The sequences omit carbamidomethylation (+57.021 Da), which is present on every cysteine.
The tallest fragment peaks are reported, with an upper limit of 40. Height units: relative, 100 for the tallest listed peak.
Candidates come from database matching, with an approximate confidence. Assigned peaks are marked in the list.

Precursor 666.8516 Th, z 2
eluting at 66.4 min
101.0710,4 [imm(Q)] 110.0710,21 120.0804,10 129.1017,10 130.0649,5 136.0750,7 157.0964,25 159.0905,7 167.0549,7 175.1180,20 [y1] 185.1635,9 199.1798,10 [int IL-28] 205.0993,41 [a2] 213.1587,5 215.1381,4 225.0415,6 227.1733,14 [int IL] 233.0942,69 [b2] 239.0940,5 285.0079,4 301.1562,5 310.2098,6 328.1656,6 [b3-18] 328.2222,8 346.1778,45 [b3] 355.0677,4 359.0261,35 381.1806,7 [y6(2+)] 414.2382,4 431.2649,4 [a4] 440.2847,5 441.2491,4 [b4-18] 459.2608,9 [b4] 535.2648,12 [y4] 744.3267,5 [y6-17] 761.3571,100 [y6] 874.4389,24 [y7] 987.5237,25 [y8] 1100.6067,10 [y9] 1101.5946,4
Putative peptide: TMILLPETMQR
Probability: 99%
PTMs: none
Error: -4.1 ppm
Cleavages seen: 6 of 10
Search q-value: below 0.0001
Precursor neutral mass: 1331.689 Da

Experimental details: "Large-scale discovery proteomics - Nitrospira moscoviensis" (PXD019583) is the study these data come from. The sample material stems from Nitrospira moscoviensis. Sample conditions: run type: fraction series; strain: M-1; genome: NZ_CP011801.1; material: cells; medium: NOB mineral salts medium with nitrite; setting: membrane bioreactor, steady state; extract: soluble protein fraction, high pH reversed-phase fractionated; fraction: high pH fraction 6. The peptides result from digestion with trypsin. The experiment used Q Exactive as its mass spectrometer.